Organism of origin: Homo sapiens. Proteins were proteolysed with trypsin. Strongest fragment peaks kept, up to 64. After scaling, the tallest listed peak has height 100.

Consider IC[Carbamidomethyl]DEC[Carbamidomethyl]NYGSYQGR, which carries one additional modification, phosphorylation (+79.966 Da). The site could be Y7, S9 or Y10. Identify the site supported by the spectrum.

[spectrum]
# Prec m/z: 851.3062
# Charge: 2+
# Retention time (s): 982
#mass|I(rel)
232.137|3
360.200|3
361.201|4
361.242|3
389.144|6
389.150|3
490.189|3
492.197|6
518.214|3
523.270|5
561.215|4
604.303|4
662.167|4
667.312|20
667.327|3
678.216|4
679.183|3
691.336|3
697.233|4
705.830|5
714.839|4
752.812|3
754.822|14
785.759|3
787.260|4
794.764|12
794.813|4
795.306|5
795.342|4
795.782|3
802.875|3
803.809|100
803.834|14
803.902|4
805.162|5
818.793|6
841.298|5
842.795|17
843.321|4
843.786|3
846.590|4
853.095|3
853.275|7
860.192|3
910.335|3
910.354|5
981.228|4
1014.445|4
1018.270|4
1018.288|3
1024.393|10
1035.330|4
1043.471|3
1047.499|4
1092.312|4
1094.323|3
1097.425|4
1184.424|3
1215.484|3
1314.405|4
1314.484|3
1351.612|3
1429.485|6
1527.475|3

Evidence: y6 at 667.312 and b8 at 1092.312. Fits Y7. Does not fit S9. Judged by y4 at 523.270, y6 at 667.312 and b8 at 1092.312, the fit is to Y7 and not to Y10. The modification lies on Y7, hence IC[Carbamidomethyl]DEC[Carbamidomethyl]NY[Phospho]GSYQGR.

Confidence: secure, 99%
What each peak is: y2 = 232.137; y3 = 360.200; y4 = 523.270; y6 = 667.312; y7 = 910.354; y8 = 1024.393; y9 = 1184.424; y12^2 = 794.764; b3 = 389.150; b5 = 678.216; b8 = 1092.312; b12 = 1527.475; y12-H2O^2 = 785.759; b7-NH3 = 1018.270; parent-NH3^2 = 842.795